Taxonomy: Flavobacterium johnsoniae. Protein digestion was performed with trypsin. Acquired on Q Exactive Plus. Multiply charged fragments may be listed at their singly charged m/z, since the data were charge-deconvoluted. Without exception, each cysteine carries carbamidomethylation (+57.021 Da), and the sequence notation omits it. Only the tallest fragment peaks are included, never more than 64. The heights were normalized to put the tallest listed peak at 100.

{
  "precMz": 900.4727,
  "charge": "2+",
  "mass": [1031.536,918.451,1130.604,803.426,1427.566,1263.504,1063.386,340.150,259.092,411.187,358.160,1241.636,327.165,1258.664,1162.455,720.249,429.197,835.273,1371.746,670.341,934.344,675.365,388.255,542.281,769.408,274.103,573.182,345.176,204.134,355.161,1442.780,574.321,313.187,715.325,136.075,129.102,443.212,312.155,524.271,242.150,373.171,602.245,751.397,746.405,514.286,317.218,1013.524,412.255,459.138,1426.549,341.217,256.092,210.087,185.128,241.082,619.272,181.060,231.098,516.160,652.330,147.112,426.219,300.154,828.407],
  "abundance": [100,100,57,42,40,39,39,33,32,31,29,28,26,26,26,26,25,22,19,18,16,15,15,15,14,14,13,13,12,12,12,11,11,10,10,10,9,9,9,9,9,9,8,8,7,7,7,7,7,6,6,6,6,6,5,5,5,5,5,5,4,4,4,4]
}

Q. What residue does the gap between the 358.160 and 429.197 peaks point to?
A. Measured gap 71.037 versus residue mass 71.037: a match to alanine (A).

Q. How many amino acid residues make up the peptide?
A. 18 residues long.

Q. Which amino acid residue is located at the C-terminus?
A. It is lysine (K).

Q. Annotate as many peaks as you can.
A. [(147.112, "y1"), (204.134, "y2"), (317.218, "y3"), (388.255, "y4"), (574.321, "y6"), (675.365, "y7"), (746.405, "y8"), (803.426, "y9"), (918.451, "y10"), (1031.536, "y11"), (1130.604, "y12"), (1258.664, "y13"), (1371.746, "y14"), (1442.780, "y15"), (259.092, "b2"), (358.160, "b3"), (429.197, "b4"), (542.281, "b5"), (670.341, "b6"), (769.408, "b7"), (129.102, "y1-H2O"), (1013.524, "y11-H2O"), (1241.636, "y13-NH3"), (241.082, "b2-H2O"), (340.150, "b3-H2O"), (411.187, "b4-H2O"), (524.271, "b5-H2O"), (652.330, "b6-H2O"), (751.397, "b7-H2O"), (231.098, "a2"), (514.286, "a5"), (185.128, "int(AL)"), (242.150, "int(LQ)"), (300.154, "int(EVA)"), (313.187, "int(ALQ)"), (341.217, "int(LQV)"), (412.255, "int(VALQ)")]

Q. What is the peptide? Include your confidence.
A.
#1 EEVALQVIN(+0.98)GATGEALGK - 99%

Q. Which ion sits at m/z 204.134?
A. m/z: 204.134 | Ion: y2 | Description: the last 2 residues (GK), charge 1+

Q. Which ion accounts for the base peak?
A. m/z 1031.536 corresponds to y11, i.e. the last 11 residues (INGATGEALGK), charge 1+.